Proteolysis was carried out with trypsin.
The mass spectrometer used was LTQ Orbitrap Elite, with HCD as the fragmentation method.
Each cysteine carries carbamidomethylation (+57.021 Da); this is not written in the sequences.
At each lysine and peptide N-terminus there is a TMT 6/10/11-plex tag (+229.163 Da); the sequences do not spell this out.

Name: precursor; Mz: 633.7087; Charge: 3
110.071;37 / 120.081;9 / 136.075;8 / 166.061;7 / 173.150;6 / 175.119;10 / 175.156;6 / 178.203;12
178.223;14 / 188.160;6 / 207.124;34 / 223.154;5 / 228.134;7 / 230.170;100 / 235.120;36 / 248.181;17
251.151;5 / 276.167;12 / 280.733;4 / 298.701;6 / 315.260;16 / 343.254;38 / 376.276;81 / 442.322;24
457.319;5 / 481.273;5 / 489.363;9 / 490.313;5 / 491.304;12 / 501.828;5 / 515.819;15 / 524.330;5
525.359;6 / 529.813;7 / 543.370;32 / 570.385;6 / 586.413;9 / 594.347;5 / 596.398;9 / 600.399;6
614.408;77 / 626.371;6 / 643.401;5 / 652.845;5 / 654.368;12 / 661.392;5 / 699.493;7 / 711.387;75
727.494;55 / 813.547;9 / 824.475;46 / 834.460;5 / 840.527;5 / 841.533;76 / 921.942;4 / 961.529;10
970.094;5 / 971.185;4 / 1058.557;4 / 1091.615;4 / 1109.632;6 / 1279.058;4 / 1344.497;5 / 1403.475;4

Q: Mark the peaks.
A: 110.071: H immonium | 136.075: Y immonium | 207.124: int(PH-CO) | 223.154: int(HI-CO) | 228.134: int(LN) | 230.170: whole tag | 235.120: int(PH) | 251.151: int(HI) | 315.260: a1 | 343.254: b1 | 376.276: y1 | 442.322: b2 | 481.273: y6^2 | 491.304: y2 | 525.359: b3-H2O | 529.813: b8-NH3^2 | 543.370: b3 | 586.413: a4 | 596.398: b4-H2O | 614.408: b4 | 654.368: y3 | 699.493: a5 | 711.387: y4 | 727.494: b5 | 824.475: y5 | 841.533: b6 | 961.529: y6

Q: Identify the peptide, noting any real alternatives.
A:
1. LVTALNPHIGYDK - 99%

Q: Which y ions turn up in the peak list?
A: y1, y2, y3, y4, y5 and y6.

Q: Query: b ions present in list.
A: b1, b2, b3, b4, b5 and b6.

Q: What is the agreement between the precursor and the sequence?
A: Against the calculated m/z of 633.7083, the error is +0.6 ppm.

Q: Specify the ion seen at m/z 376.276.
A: It is y1 at m/z 376.276: the last residue (K), charge 1+.